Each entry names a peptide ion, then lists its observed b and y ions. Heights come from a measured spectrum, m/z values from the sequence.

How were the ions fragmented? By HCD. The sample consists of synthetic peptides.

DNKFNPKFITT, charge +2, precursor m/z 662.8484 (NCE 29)
120.066,55 y1
221.113,100 y2
230.077,20 b2
358.172,14 b3
496.253,32 b8 2+
505.241,41 b4
548.313,23 y9 2+
552.795,25 b9 2+
605.335,19 y10 2+
609.361,18 y5
619.283,77 b5
706.413,72 y6
716.336,17 b6
820.456,35 y7
844.431,21 b7
967.525,32 y8
991.500,28 b8
1104.584,39 b9

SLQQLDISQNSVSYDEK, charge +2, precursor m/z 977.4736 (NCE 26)
147.113,5 y1
201.123,22 b2
276.155,11 y2
329.182,27 b3
391.182,19 y3
457.241,28 b4
554.246,16 y4
570.325,31 b5
641.278,69 y5
685.352,27 b6
740.346,14 y6
798.436,21 b7
827.378,19 y7
877.416,14 y15 2+
885.468,5 b8
941.421,27 y8
1069.480,18 y9
1156.512,100 y10
1214.601,5 b11
1269.596,36 y11
1384.623,71 y12
1497.707,39 y13
1625.765,16 y14

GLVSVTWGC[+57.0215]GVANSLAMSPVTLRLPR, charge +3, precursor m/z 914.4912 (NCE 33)
171.113,27 b2
175.119,21 y1
270.181,18 b3
272.172,12 y2
357.213,12 b4
385.256,5 y3
476.309,4 y8 2+
519.825,5 y9 2+
557.329,5 b6
620.863,5 y11 2+
677.405,5 y12 2+
720.921,5 y13 2+
777.943,6 y14 2+
800.430,4 b8
813.461,28 y15 2+
862.996,4 y16 2+
891.506,27 y17 2+
971.522,27 y18 2+
1000.032,100 y19 2+
1093.072,62 y20 2+
1143.596,96 y21 2+
1169.682,4 y10
1193.130,18 y22 2+
1236.646,33 y23 2+
1286.180,7 y24 2+

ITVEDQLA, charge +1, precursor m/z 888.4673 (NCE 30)
203.139,19 y2
215.139,77 b2
314.207,17 b3
443.250,55 b4
558.277,62 b5
686.336,100 b6
799.420,30 b7

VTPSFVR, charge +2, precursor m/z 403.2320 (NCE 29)
175.119,16 y1
201.123,20 b2
274.187,3 y2
303.174,54 y5 2+
353.698,2 y6 2+
421.256,16 y3
508.288,57 y4
605.341,100 y5
706.388,5 y6

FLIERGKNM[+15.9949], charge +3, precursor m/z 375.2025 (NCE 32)
166.053,43 y1
261.160,9 b2
280.096,14 y2
311.160,6 y5 2+
358.708,8 b6 2+
375.682,16 y6 2+
432.224,100 y7 2+
465.213,5 y4
488.766,51 y8 2+
621.314,7 y5
716.409,10 b6
750.356,38 y6
863.440,11 y7

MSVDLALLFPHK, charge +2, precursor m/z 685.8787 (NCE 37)
147.113,4 y1
219.080,24 b2
284.172,33 y2
318.148,2 b3
381.224,100 y3
433.175,12 b4
528.293,19 y4
617.296,2 b6
641.377,13 y5
754.461,16 y6
825.498,19 y7
938.582,8 y8
1053.609,14 y9
1152.678,3 y10
1239.710,3 y11

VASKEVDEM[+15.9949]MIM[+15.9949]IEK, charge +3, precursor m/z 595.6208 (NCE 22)
147.113,11 y1
171.113,26 b2
258.145,2 b3
276.155,8 y2
325.183,3 y5 2+
389.239,6 y3
390.703,2 y6 2+
429.714,7 b8 2+
464.221,13 y7 2+
503.232,29 b9 2+
515.282,2 b5
528.742,6 y8 2+
536.275,19 y4
568.752,5 b10 2+
614.351,6 b6
625.294,2 b11 2+
649.359,26 y5
698.811,8 b12 2+
729.378,12 b7
755.354,2 b13 2+
764.359,5 y12 2+
780.399,31 y6
807.875,100 y13 2+
843.393,53 y14 2+
858.420,14 b8
927.435,8 y7
1005.456,16 b9
1136.496,5 b10

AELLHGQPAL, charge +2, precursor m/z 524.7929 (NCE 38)
132.102,24 y1
201.087,30 b2
203.139,7 y2
300.192,25 y3
314.171,15 b3
368.211,2 y7 2+
375.201,6 b7 2+
423.727,4 b8 2+
427.255,4 b4
564.314,18 b5
621.336,23 b6
622.331,8 y6
749.394,100 b7
846.447,2 b8
848.499,1 y8
917.484,4 b9